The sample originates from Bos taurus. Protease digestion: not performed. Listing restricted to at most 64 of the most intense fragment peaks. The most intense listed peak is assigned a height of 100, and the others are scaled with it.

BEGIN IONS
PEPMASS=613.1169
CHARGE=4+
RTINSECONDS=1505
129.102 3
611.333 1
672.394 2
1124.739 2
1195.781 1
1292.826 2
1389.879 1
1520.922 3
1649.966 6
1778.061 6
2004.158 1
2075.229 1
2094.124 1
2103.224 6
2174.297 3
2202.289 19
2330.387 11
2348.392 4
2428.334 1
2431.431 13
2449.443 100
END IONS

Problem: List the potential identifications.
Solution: KRLRKAKKDAPPMEKPEVVKT
Certainty: near certain

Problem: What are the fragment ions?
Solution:
672.394 y6
1124.739 b9
1195.781 b10
1292.826 b11
1389.879 b12
1520.922 b13
1649.966 b14
1778.061 b15
2004.158 b17
2075.229 a18
2103.224 b18
2174.297 a19
2202.289 b19
2330.387 b20
2449.443 precursor

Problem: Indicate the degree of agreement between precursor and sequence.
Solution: Calculated m/z: 613.1163; error: +0.9 ppm.

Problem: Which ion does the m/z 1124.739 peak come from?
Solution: m/z 1124.739 is due to b9, that is, the first 9 residues (KRLRKAKKD), charge 1+.

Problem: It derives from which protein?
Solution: Small ribosomal subunit protein uS19 (RPS15, Q56K10), residues 58 to 78.